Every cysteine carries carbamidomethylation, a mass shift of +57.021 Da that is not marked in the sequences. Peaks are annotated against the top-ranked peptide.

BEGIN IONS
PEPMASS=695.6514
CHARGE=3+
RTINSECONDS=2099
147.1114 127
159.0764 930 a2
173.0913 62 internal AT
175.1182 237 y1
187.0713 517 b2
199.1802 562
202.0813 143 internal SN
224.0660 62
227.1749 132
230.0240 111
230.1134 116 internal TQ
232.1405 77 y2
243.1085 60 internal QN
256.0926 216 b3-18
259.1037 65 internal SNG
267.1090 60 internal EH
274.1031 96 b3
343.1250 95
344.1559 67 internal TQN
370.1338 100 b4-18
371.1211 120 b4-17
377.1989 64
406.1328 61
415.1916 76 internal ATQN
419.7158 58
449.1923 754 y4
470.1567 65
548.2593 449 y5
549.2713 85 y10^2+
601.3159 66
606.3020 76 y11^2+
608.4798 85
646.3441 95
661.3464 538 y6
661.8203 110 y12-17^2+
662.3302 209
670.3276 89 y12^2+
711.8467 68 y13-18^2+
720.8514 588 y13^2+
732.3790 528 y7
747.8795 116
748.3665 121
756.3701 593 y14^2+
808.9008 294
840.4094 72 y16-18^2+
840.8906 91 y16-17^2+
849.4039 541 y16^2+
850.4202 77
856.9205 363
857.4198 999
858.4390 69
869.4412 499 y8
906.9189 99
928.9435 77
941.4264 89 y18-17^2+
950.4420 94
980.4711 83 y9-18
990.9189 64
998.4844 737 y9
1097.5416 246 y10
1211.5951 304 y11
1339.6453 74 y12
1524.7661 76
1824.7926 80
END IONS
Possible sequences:
- DASNGEATQNVEHALVGCGR - almost certain
Elemental formula: C82H133N29O33S | Mass error: -0.8 ppm | Matched intensity: 69% | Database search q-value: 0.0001 | From protein: Regulator of chromosome condensation RCC1 (TGGT1_213900, S7UNK6) | Precursor neutral mass: 2083.932 Da | Residues the ladder does not order: D1-A2, G5-E6, G17-C18

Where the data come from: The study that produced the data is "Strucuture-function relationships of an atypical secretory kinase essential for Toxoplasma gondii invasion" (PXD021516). Sample source (organism): Toxoplasma gondii GT1. Proteolysis: trypsin. Instrument used: Q Exactive Plus.